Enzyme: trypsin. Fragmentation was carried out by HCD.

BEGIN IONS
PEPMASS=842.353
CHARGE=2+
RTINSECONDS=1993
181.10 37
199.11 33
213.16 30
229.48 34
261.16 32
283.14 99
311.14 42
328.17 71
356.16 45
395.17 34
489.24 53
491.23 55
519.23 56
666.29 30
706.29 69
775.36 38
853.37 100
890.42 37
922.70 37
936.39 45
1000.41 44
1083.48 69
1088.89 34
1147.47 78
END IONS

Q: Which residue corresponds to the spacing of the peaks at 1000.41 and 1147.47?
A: A difference of 147.06 is observed; it matches phenylalanine (F), residue mass 147.07.

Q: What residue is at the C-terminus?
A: K, lysine.

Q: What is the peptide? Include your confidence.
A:
- EPFYFM(+15.99)FGC(+57.02)NNNK - 99%

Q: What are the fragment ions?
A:
y2: 261.16
y4: 489.24
y6: 706.29
y7: 853.37
y8: 1000.41
y9: 1147.47
b3-H2O: 356.16
b4-H2O: 519.23
b5-H2O: 666.29
a2: 199.11
FY-CO internal: 283.14
FY internal: 311.14

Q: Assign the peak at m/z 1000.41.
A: The peak at m/z 1000.41 is the ion y8, which here means the last 8 residues (MFGCNNNK), charge 1+.

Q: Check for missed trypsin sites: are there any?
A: No missed sites.

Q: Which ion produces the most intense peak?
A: m/z 853.37 is labelled y7, which refers to the last 7 residues (FGCNNNK), charge 1+.